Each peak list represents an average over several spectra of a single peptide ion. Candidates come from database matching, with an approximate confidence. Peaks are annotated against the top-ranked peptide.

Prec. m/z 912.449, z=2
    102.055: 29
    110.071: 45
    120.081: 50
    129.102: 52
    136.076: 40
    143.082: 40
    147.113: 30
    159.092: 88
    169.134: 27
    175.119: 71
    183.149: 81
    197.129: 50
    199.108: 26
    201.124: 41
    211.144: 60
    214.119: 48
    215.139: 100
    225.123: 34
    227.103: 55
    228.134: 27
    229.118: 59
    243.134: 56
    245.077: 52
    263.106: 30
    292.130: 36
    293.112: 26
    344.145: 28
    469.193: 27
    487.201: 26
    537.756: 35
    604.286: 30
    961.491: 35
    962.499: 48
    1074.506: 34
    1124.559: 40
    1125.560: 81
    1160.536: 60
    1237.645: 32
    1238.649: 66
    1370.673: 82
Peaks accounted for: a1 = 102.06, immonium Y = 136.08, y1 = 175.12, a2 = 215.14, b2-H2O = 225.12, b2 = 243.13, EDV internal = 344.15, b4-H2O = 469.19, b4 = 487.20, y8 = 962.50, y9 = 1125.56, b10-NH3 = 1160.54, y10 = 1238.65
Proposed peptides: {"ELEDVLYSN[+0.9840]LEELTR": "90%"}
Matched intensity: 35% | Cleavages seen: 6 of 14 | Protein: Sensor histidine kinase CusS (cusS, P77485) | Residues: 296-310

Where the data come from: The sample was prepared from Escherichia coli. Fragmentation technique: HCD.